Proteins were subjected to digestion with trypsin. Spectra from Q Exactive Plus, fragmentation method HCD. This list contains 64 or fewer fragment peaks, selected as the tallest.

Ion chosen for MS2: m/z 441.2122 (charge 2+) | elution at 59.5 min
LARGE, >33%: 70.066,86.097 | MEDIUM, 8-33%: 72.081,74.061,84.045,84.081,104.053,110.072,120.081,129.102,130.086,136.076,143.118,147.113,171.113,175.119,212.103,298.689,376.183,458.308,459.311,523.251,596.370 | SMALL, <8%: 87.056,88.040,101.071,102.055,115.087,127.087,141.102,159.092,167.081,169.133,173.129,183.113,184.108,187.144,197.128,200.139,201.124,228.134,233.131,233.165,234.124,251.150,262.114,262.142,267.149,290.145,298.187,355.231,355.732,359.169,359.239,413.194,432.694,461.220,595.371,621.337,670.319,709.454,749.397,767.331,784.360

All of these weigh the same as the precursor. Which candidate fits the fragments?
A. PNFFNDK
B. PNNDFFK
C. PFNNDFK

Answer: A (PNFFNDK). Counting the matched b and y ions gives 8 for A, 4 for B and 4 for C.

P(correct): 99%
Fragment matches: 70.066: Imm-P | 84.081: Imm-K-NH3 | 87.056: Imm-N | 88.040: Imm-D | 120.081: Imm-F | 129.102: y1-H2O | 130.086: y1-NH3 | 147.113: y1 | 184.108: a2 | 212.103: b2 | 262.142: y2 | 359.169: b3 | 376.183: y3 | 432.694: p-NH3(2+) | 523.251: y4 | 670.319: y5 | 767.331: y6-NH3 | 784.360: y6